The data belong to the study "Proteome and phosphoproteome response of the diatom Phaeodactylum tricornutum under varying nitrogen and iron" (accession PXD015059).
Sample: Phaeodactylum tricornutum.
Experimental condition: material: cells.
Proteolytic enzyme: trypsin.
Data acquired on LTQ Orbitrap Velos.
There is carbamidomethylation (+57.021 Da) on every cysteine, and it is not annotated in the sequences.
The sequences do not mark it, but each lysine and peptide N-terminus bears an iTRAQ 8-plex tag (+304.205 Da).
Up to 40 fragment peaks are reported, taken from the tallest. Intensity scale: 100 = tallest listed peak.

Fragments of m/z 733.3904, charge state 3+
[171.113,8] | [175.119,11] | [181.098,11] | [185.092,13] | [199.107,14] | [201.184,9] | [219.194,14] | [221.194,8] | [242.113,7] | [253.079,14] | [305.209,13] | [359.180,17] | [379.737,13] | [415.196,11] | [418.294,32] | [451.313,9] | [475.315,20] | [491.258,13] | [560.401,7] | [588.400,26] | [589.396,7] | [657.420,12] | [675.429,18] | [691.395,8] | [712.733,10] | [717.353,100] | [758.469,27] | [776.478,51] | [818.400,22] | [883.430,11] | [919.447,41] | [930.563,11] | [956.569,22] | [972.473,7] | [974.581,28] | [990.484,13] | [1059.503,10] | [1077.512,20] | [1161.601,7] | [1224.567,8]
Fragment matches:
y6	717.353
b5	776.478
y8	919.447
b1	418.294
b7	974.581
b5-H2O	758.469
b3	588.400
y7	818.400
b7-H2O	956.569
y10	1077.512
b2	475.315
b4	675.429
y6^2	359.180
internal TP	199.107
y9	990.484
y4	491.258
b4-H2O	657.420
y1	175.119
internal TP-H2O	181.098
y10-H2O	1059.503
internal GI	171.113
y11	1224.567
y9-H2O	972.473
a3	560.401
Proposed peptide: IGISTPTFSATTPESTQR, very strong, 99%
Mods: only the fixed ones; Explained intensity: 76%; Bonds covered: 13 of 17; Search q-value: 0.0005; Organism: Phaeodactylum tricornutum